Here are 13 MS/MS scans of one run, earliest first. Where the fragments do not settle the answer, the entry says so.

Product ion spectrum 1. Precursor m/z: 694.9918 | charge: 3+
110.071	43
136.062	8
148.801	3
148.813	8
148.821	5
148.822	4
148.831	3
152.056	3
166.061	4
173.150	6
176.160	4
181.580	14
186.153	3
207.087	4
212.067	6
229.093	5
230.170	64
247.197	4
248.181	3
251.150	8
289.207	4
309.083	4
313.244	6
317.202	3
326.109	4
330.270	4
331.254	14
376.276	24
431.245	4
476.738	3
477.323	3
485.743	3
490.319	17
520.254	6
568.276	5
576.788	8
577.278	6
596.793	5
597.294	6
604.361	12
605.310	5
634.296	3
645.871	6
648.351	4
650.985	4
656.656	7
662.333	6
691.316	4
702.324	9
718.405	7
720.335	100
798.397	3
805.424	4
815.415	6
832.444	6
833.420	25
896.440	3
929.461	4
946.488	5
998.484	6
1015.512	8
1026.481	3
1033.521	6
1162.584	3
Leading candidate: (+229.16)-SNSSDIHS(+79.97)NNNNNK(+229.16) 0.99
Matched intensity: 69%
From protein: Oxidation resistance protein 1 (PF3D7_0919800, Q8I2V5)
Neutral mass: 2081.954 Da
Annotated peaks: 376.28 [y(1)]; 490.32 [y(2)]; 604.36 [y(3)]; 718.41 [y(4)]; 832.44 [y(5)]; 946.49 [y(6)]; 317.20 [b(1)]; 431.25 [b(2)]; 605.31 [b(4)]; 720.34 [b(5)]; 833.42 [b(6)]; 485.74 [b(7)(2+)]; 929.46 [y(6)-NH3]; 1015.51 [y(7)-H3PO4]; 576.79 [y(8)-H3PO4(2+)]; 702.32 [b(5)-H2O]; 815.42 [b(6)-H2O]; 476.74 [b(7)-H2O(2+)]; 520.25 [b(8)-H3PO4(2+)]; 577.28 [b(9)-H3PO4(2+)]; 634.30 [b(10)-H3PO4(2+)]; 691.32 [b(11)-H3PO4(2+)]; 289.21 [a(1)]; 805.42 [a(6)]; 662.33 [precursor-H3PO4(3+)]; 229.09 [int NN]; 251.15 [int IH]; 110.07 [imm. H]; 230.17 [whole tag]

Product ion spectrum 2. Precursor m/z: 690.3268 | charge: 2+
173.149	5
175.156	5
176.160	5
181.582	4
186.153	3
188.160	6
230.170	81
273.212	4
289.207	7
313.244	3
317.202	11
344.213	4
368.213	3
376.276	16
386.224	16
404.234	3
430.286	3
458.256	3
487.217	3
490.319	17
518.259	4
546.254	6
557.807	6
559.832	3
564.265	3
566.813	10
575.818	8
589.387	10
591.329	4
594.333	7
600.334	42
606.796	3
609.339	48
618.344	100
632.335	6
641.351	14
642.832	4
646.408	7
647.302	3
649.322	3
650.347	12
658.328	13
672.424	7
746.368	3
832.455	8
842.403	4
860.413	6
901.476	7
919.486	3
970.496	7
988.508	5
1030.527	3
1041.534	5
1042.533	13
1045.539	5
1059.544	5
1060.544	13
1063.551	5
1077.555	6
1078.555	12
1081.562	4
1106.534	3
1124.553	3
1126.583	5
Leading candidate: (+229.16)-SS(+79.97)C(+57.02)M(+15.99)VNK(+229.16) 0.90
Matched intensity: 32%
From protein: Phosphatidylinositol 4-phosphate 5-kinase (PIP5K, Q8I239)
Neutral mass: 1378.639 Da
Annotated peaks: 376.28 [y(1)]; 490.32 [y(2)]; 589.39 [y(3)]; 317.20 [b(1)]; 672.42 [y(4)-CH4SO]; 832.46 [y(5)-CH4SO]; 386.22 [b(2)-H3PO4]; 546.25 [b(3)-H3PO4]; 289.21 [a(1)]; 641.35 [precursor-H3PO4(2+)]; 658.33 [precursor-CH4SO(2+)]; 230.17 [whole tag]

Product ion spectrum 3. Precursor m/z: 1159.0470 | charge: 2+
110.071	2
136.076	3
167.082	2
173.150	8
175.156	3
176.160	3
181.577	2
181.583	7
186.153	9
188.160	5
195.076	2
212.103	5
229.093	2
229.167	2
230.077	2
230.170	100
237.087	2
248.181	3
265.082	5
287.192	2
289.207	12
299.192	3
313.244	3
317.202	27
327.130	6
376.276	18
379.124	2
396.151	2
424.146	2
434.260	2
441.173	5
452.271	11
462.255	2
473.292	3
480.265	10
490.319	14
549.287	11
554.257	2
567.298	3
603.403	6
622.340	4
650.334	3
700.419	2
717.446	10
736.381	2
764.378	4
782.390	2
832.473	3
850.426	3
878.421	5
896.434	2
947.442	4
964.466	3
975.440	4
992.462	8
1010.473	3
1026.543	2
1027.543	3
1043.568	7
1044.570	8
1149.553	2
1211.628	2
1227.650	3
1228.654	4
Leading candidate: (+229.16)-SYSTNNNPS(+79.97)PNDNLNK(+229.16) 0.80; (+229.16)-SYST(+79.97)NNNPSPNDNLNK(+229.16) 0.15
Too few site-determining ions to place the modification firmly.
From protein: PHAX domain-containing protein, putative (PF3D7_1021900, Q8IJI4)
Neutral mass: 2316.079 Da
Annotated peaks under the best match: 376.28 [y(1)]; 490.32 [y(2)]; 603.40 [y(3)]; 717.45 [y(4)]; 832.47 [y(5)]; 1043.57 [y(7)]; 317.20 [b(1)]; 480.27 [b(2)]; 567.30 [b(3)]; 782.39 [b(5)]; 896.43 [b(6)]; 1010.47 [b(7)]; 473.29 [y(2)-NH3]; 700.42 [y(4)-NH3]; 1026.54 [y(7)-NH3]; 462.26 [b(2)-H2O]; 549.29 [b(3)-H2O]; 650.33 [b(4)-H2O]; 764.38 [b(5)-H2O]; 878.42 [b(6)-H2O]; 992.46 [b(7)-H2O]; 289.21 [a(1)]; 452.27 [a(2)]; 212.10 [int NP]; 229.09 [int NN]; 230.08 [int ND]; 327.13 [int PND]; 441.17 [int PNDN]; 554.26 [int PNDNL]; 136.08 [imm. Y]; 230.17 [whole tag]; 1027.54 [y(7)-NH3 isotope]; 1044.57 [y(7) isotope]

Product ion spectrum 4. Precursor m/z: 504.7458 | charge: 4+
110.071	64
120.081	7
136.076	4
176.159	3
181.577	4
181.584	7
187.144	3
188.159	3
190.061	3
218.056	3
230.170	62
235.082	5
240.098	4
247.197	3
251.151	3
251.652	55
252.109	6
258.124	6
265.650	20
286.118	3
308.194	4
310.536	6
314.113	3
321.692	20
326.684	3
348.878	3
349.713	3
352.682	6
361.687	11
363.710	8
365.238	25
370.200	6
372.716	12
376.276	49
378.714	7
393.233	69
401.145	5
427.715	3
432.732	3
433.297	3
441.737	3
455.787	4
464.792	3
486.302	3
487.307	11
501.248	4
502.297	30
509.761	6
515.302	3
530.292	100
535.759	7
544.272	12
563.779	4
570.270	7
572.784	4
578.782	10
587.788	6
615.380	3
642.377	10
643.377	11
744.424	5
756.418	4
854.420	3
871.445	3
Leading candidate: (+229.16)-YHLTSS(+79.97)FDNHEK(+229.16) 0.80; (+229.16)-YHLTS(+79.97)SFDNHEK(+229.16) 0.15
Too few site-determining ions to place the modification firmly.
From protein: Peptidyl-prolyl cis-trans isomerase (PF3D7_0803000, Q8IAN0)
Neutral mass: 2014.954 Da
Annotated peaks under the best match: 376.28 [y(1)]; 642.38 [y(3)]; 321.69 [y(3)(2+)]; 756.42 [y(4)]; 378.71 [y(4)(2+)]; 871.45 [y(5)]; 509.76 [y(6)(2+)]; 393.23 [b(1)]; 530.29 [b(2)]; 265.65 [b(2)(2+)]; 643.38 [b(3)]; 744.42 [b(4)]; 372.72 [b(4)(2+)]; 487.31 [y(2)-H2O]; 370.20 [y(4)-NH3(2+)]; 854.42 [y(5)-NH3]; 427.72 [y(5)-NH3(2+)]; 501.25 [y(6)-NH3(2+)]; 544.27 [y(7)-H3PO4(2+)]; 587.79 [y(8)-H3PO4(2+)]; 363.71 [b(4)-H2O(2+)]; 365.24 [a(1)]; 502.30 [a(2)]; 615.38 [a(3)]; 251.15 [int HL]; 252.11 [int NH]; 110.07 [imm. H]; 120.08 [imm. F]; 136.08 [imm. Y]; 230.17 [whole tag]

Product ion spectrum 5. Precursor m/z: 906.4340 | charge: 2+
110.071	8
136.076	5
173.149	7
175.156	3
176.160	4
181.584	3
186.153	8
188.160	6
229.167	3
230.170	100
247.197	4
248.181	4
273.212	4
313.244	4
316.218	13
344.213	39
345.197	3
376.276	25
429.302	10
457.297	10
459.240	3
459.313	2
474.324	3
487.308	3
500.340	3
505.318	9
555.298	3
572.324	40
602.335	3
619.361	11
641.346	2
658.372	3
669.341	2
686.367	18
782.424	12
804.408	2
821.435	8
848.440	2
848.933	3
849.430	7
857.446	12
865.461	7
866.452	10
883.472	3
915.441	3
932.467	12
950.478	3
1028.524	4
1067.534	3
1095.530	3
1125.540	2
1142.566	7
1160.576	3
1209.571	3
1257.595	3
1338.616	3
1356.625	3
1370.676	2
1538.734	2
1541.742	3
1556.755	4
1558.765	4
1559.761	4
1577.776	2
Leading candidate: (+229.16)-NLDNYT(+79.97)YNEK(+229.16) 0.99
Matched intensity: 75%
From protein: Polyadenylate-binding protein-interacting protein 1, putative (PF3D7_1107300, Q8IIS9)
Neutral mass: 1810.853 Da
Annotated peaks: 376.28 [y(1)]; 505.32 [y(2)]; 619.36 [y(3)]; 782.42 [y(4)]; 344.21 [b(1)]; 457.30 [b(2)]; 572.32 [b(3)]; 686.37 [b(4)]; 849.43 [b(5)]; 487.31 [y(2)-H2O]; 602.34 [y(3)-NH3]; 865.46 [y(5)-H3PO4]; 1028.52 [y(6)-H3PO4]; 1142.57 [y(7)-H3PO4]; 1257.60 [y(8)-H3PO4]; 1370.68 [y(9)-H3PO4]; 555.30 [b(3)-NH3]; 669.34 [b(4)-NH3]; 932.47 [b(6)-H3PO4]; 1095.53 [b(7)-H3PO4]; 1209.57 [b(8)-H3PO4]; 1338.62 [b(9)-H3PO4]; 316.22 [a(1)]; 429.30 [a(2)]; 658.37 [a(4)]; 821.44 [a(5)]; 857.45 [precursor-H3PO4(2+)]; 136.08 [imm. Y]; 230.17 [whole tag]

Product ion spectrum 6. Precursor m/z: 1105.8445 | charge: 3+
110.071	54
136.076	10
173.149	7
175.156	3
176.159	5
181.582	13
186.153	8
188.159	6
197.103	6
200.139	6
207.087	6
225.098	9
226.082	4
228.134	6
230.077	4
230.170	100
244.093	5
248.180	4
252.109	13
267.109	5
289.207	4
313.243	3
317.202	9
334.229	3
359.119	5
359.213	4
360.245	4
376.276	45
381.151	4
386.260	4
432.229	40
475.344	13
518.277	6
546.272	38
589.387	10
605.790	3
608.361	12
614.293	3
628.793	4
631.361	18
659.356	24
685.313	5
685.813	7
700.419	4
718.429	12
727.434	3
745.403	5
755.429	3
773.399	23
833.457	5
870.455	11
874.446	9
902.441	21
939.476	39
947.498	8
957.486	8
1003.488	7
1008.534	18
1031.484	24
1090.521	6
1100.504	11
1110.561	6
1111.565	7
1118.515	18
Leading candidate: (+229.16)-SDNINEESHNTS(+79.97)NNINIYNDENVK(+229.16) 0.65; (+229.16)-SDNINEESHNT(+79.97)SNNINIYNDENVK(+229.16) 0.30
Too few site-determining ions to place the modification firmly.
From protein: Trs120/TRAPPC9 first Ig-like domain-containing protein (PF3D7_0719900, Q8IBQ3)
Neutral mass: 3314.512 Da
Annotated peaks under the best match: 376.28 [y(1)]; 475.34 [y(2)]; 589.39 [y(3)]; 718.43 [y(4)]; 833.46 [y(5)]; 947.50 [y(6)]; 1110.56 [y(7)]; 317.20 [b(1)]; 432.23 [b(2)]; 546.27 [b(3)]; 659.36 [b(4)]; 773.40 [b(5)]; 902.44 [b(6)]; 1031.48 [b(7)]; 1118.52 [b(8)]; 685.31 [b(10)(2+)]; 700.42 [y(4)-H2O]; 874.45 [y(13)-H3PO4(2+)]; 1100.50 [b(8)-H2O]; 289.21 [a(1)]; 518.28 [a(3)]; 631.36 [a(4)]; 745.40 [a(5)]; 1003.49 [a(7)]; 1090.52 [a(8)]; 197.10 [int SH-CO]; 200.14 [int NI-CO]; 207.09 [int SH-H2O]; 225.10 [int SH]; 226.08 [int NE-H2O]; 228.13 [int NI]; 230.08 [int DN]; 244.09 [int NE]; 252.11 [int HN]; 359.12 [int NDE]; 110.07 [imm. H]; 136.08 [imm. Y]; 230.17 [whole tag]; 685.81 [b(10)(2+) isotope]; 1111.57 [y(7) isotope]

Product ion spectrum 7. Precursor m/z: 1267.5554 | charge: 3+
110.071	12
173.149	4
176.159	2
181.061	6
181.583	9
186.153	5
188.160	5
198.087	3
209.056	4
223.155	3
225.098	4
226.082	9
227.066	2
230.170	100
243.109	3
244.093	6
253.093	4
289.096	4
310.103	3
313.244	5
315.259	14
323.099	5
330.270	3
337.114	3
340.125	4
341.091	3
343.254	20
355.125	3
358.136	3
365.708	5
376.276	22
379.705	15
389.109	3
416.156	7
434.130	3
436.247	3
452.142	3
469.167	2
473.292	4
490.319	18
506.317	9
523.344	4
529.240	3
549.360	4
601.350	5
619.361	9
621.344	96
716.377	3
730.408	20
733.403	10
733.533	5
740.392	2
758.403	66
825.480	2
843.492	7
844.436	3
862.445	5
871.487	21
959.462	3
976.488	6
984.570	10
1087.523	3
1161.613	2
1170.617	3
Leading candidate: (+229.16)-IYDHIIC(+57.02)QS(+79.97)EGDNNQNENENQNENENK(+229.16) 0.90
Matched intensity: 84%
From protein: Symplekin C-terminal domain-containing protein (PF3D7_1218200, Q8I5M6)
Neutral mass: 3799.644 Da
Annotated peaks: 376.28 [y(1)]; 490.32 [y(2)]; 619.36 [y(3)]; 733.40 [y(4)]; 862.45 [y(5)]; 976.49 [y(6)]; 343.25 [b(1)]; 506.32 [b(2)]; 621.34 [b(3)]; 758.40 [b(4)]; 379.71 [b(4)(2+)]; 871.49 [b(5)]; 436.25 [b(5)(2+)]; 984.57 [b(6)]; 473.29 [y(2)-NH3]; 601.35 [y(3)-H2O]; 716.38 [y(4)-NH3]; 844.44 [y(5)-H2O]; 959.46 [y(6)-NH3]; 1087.52 [y(7)-NH3]; 740.39 [b(4)-H2O]; 315.26 [a(1)]; 730.41 [a(4)]; 843.49 [a(5)]; 225.10 [int DH-CO]; 226.08 [int NE-H2O]; 243.11 [int NQ]; 244.09 [int NE]; 253.09 [int DH]; 289.10 [int C(+57.02)Q]; 340.13 [int NEN-H2O]; 358.14 [int NEN]; 416.16 [int YDH]; 529.24 [int YDHI]; 110.07 [imm. H]; 230.17 [whole tag]

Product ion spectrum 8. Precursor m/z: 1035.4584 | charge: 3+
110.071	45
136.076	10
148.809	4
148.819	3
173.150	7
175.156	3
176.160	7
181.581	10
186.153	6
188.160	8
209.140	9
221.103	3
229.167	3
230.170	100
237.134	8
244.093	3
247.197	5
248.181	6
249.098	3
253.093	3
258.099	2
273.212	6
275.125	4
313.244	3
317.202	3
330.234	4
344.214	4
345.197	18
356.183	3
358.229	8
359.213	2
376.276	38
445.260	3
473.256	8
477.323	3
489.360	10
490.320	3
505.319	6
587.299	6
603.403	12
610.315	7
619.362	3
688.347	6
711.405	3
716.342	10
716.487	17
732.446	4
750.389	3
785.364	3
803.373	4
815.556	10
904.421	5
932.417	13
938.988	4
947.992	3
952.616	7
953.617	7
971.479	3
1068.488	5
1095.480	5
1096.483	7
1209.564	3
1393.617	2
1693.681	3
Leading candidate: (+229.16)-DQNESEYLS(+79.97)DDS(+79.97)DQHHVLNLK(+229.16) 0.95
Matched intensity: 69%
From protein: Uncharacterized protein (PF3D7_0910200, Q8I350)
Neutral mass: 3103.353 Da
Annotated peaks: 376.28 [y(1)]; 489.36 [y(2)]; 603.40 [y(3)]; 716.49 [y(4)]; 815.56 [y(5)]; 952.62 [y(6)]; 750.39 [y(10)(2+)]; 345.20 [b(1)]; 473.26 [b(2)]; 587.30 [b(3)]; 716.34 [b(4)]; 803.37 [b(5)]; 932.42 [b(6)]; 1095.48 [b(7)]; 785.36 [b(5)-H2O]; 317.20 [a(1)]; 445.26 [a(2)]; 688.35 [a(4)]; 904.42 [a(6)]; 209.14 [int HV-CO]; 237.13 [int HV]; 244.09 [int NE]; 275.13 [int HH]; 110.07 [imm. H]; 136.08 [imm. Y]; 230.17 [whole tag]; 953.62 [y(6) isotope]

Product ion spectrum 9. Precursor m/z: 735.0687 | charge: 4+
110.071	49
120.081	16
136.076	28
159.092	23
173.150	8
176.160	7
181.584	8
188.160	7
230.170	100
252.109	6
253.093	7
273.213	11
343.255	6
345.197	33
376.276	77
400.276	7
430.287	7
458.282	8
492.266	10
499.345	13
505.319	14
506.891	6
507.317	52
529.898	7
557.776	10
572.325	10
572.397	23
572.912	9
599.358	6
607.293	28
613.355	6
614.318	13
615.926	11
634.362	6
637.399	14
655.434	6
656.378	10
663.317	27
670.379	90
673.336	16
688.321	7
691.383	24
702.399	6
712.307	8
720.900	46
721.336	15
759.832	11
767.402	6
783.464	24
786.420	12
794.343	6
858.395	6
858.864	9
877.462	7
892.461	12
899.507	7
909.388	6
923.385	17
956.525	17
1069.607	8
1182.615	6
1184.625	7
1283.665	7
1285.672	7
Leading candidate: (+229.16)-FDDNHS(+79.97)TTHHDS(+79.97)EEIIYMK(+229.16) 0.40; (+229.16)-FDDNHST(+79.97)THHDS(+79.97)EEIIYMK(+229.16) 0.20; (+229.16)-FDDNHSTT(+79.97)HHDS(+79.97)EEIIYMK(+229.16) 0.20; (+229.16)-FDDNHS(+79.97)T(+79.97)THHDSEEIIYMK(+229.16) 0.05
Too few site-determining ions to place the modification firmly.
From protein: Tyrosine kinase-like protein, putative (PF3D7_0623800, C6KT74)
Neutral mass: 2936.246 Da
Annotated peaks under the best match: 376.28 [y(1)]; 507.32 [y(2)]; 670.38 [y(3)]; 783.46 [y(4)]; 492.27 [b(2)]; 607.29 [b(3)]; 721.34 [b(4)]; 858.40 [b(5)]; 759.83 [b(11)-H3PO4(2+)]; 110.07 [imm. H]; 120.08 [imm. F]; 136.08 [imm. Y]; 230.17 [whole tag]

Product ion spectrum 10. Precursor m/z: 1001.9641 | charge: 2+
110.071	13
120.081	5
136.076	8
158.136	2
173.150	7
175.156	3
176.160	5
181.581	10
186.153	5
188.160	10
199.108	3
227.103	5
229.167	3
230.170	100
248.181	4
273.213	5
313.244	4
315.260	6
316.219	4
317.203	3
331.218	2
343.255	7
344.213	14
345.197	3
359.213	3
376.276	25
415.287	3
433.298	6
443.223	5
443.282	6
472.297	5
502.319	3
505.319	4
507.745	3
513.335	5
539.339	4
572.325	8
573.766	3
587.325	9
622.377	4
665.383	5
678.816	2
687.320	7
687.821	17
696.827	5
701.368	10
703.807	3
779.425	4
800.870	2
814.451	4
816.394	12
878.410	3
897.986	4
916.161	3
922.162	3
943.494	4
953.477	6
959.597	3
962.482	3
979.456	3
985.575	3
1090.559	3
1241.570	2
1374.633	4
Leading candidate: (+229.16)-LEDNDYFNYS(+79.97)GK(+229.16) 0.99
Matched intensity: 48%
From protein: CCAAT-box DNA binding protein subunit B (PF3D7_0618000, C6KT20)
Neutral mass: 2001.914 Da
Annotated peaks: 376.28 [y(1)]; 433.30 [y(2)]; 343.26 [b(1)]; 472.30 [b(2)]; 587.33 [b(3)]; 701.37 [b(4)]; 816.39 [b(5)]; 979.46 [b(6)]; 415.29 [y(2)-H2O]; 502.32 [y(3)-H3PO4]; 665.38 [y(4)-H3PO4]; 779.43 [y(5)-H3PO4]; 315.26 [a(1)]; 120.08 [imm. F]; 136.08 [imm. Y]; 230.17 [whole tag]

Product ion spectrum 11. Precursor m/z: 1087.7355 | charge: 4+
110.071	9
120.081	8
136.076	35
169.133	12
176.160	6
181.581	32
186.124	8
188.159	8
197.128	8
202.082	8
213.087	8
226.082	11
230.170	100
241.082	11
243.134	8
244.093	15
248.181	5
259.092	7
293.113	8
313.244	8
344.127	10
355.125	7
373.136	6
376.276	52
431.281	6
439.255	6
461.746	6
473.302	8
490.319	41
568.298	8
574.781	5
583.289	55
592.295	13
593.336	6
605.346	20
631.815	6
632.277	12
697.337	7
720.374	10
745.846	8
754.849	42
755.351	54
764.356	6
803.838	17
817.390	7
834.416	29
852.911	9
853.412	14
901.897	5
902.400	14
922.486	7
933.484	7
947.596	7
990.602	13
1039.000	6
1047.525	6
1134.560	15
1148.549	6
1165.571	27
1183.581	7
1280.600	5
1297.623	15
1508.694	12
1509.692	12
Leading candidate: (+229.16)-SRHWGS(+79.97)QDPMDPVLEEYENEENVYSNVNDDNK(+229.16) 0.95
Matched intensity: 81%
From protein: P-type ATPase, putative (PF3D7_0319000, O77368)
Neutral mass: 4346.913 Da
Annotated peaks: 376.28 [y(1)]; 490.32 [y(2)]; 605.35 [y(3)]; 720.37 [y(4)]; 834.42 [y(5)]; 933.48 [y(6)]; 1047.53 [y(7)]; 1134.56 [y(8)]; 1297.62 [y(9)]; 473.30 [b(2)]; 632.28 [b(8)(2+)]; 803.84 [b(11)(2+)]; 901.90 [b(13)(2+)]; 817.39 [y(5)-NH3]; 1280.60 [y(9)-NH3]; 593.34 [b(3)-NH3]; 922.49 [b(6)-H3PO4]; 461.75 [b(6)-H3PO4(2+)]; 1165.57 [b(8)-H3PO4]; 583.29 [b(8)-H3PO4(2+)]; 631.82 [b(9)-H3PO4(2+)]; 697.34 [b(10)-H3PO4(2+)]; 1508.69 [b(11)-H3PO4]; 754.85 [b(11)-H3PO4(2+)]; 852.91 [b(13)-H3PO4(2+)]; 169.13 [int PV-CO]; 197.13 [int PV]; 202.08 [int SN]; 213.09 [int DP]; 241.08 [int EE-H2O]; 243.13 [int LE]; 244.09 [int QD]; 259.09 [int EE]; 293.11 [int EY]; 344.13 [int DPM]; 355.13 [int ENE-H2O]; 373.14 [int ENE]; 439.26 [int PVLE]; 568.30 [int PVLEE]; 110.07 [imm. H]; 136.08 [imm. Y]; 230.17 [whole tag]; 755.35 [b(11)-H3PO4(2+) isotope]; 853.41 [b(13)-H3PO4(2+) isotope]; 1509.69 [b(11)-H3PO4 isotope]

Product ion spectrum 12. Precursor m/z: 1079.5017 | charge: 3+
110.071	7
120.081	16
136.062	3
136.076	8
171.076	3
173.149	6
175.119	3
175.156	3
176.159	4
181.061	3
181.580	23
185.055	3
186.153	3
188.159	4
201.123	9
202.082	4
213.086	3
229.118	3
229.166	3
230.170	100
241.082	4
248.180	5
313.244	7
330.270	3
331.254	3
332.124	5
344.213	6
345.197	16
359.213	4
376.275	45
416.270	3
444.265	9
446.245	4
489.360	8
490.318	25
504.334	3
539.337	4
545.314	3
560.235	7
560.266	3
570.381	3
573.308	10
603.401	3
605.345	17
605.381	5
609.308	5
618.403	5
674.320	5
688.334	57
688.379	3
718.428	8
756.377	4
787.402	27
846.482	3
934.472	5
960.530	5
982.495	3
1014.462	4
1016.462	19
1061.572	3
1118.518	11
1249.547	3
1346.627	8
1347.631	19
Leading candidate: (+229.16)-DVEDVFS(+79.97)DLDIESSNNSTNQLDNK(+229.16) 0.90
Matched intensity: 63%
From protein: Uncharacterized protein (PF3D7_1136600, Q8IHZ8)
Neutral mass: 3235.483 Da
Annotated peaks: 376.28 [y(1)]; 490.32 [y(2)]; 605.35 [y(3)]; 718.43 [y(4)]; 846.48 [y(5)]; 960.53 [y(6)]; 1061.57 [y(7)]; 345.20 [b(1)]; 444.27 [b(2)]; 573.31 [b(3)]; 688.33 [b(4)]; 787.40 [b(5)]; 934.47 [b(6)]; 1118.52 [b(8)-H3PO4]; 1346.63 [b(10)-H3PO4]; 416.27 [a(2)]; 545.31 [a(3)]; 201.12 [int VE-CO]; 202.08 [int SN]; 229.12 [int VE]; 120.08 [imm. F]; 230.17 [whole tag]

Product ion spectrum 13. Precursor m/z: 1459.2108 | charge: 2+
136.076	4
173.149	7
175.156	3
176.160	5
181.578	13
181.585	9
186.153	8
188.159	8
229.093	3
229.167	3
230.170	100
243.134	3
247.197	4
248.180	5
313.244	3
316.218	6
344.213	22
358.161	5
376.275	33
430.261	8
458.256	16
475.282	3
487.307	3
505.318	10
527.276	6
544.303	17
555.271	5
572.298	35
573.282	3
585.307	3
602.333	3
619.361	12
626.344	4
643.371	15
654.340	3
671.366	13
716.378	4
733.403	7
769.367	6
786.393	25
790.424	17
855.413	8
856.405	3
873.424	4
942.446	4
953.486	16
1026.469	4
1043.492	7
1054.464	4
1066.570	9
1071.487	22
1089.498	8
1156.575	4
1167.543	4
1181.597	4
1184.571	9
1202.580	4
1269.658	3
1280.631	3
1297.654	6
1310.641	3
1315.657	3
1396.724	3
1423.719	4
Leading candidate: (+229.16)-NNNVDSS(+79.97)EILVLEDIYGNNEK(+229.16) 0.95
Matched intensity: 78%
From protein: Uncharacterized protein (PF3D7_1217700, Q8I5N1)
Neutral mass: 2916.407 Da
Annotated peaks: 376.28 [y(1)]; 505.32 [y(2)]; 619.36 [y(3)]; 733.40 [y(4)]; 790.42 [y(5)]; 953.49 [y(6)]; 1066.57 [y(7)]; 1181.60 [y(8)]; 1310.64 [y(9)]; 1423.72 [y(10)]; 344.21 [b(1)]; 458.26 [b(2)]; 572.30 [b(3)]; 671.37 [b(4)]; 786.39 [b(5)]; 873.42 [b(6)]; 487.31 [y(2)-H2O]; 602.33 [y(3)-NH3]; 716.38 [y(4)-NH3]; 555.27 [b(3)-NH3]; 654.34 [b(4)-NH3]; 769.37 [b(5)-NH3]; 855.41 [b(6)-H2O]; 856.41 [b(6)-NH3]; 942.45 [b(7)-H3PO4]; 1071.49 [b(8)-H3PO4]; 1184.57 [b(9)-H3PO4]; 1297.65 [b(10)-H3PO4]; 1396.72 [b(11)-H3PO4]; 316.22 [a(1)]; 430.26 [a(2)]; 544.30 [a(3)]; 643.37 [a(4)]; 229.09 [int NN]; 243.13 [int EI]; 358.16 [int LED]; 136.08 [imm. Y]; 230.17 [whole tag]

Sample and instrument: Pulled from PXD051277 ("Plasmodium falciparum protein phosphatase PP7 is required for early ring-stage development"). Sample: Plasmodium falciparum 3D7. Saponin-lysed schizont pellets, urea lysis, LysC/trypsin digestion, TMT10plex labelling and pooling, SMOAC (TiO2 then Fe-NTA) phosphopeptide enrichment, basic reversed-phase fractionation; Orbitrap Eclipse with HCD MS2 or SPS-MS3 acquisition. Recorded for this sample: strain: 3D7 DiCre PP7-HA:loxP; material: schizonts (saponin-lysed parasite pellet); medium: RPMI 1640 with Albumax II in human erythrocytes; extract: SMOAC phosphopeptide enrichment, basic reversed-phase fractionation; tmt channels: vehicle (DMSO) vs rapamycin-induced PP7 disruption, 5 each; fraction: fraction 4. Proteolytic enzyme: trypsin. Acquisition details: instrument Orbitrap Eclipse, fragmentation HCD.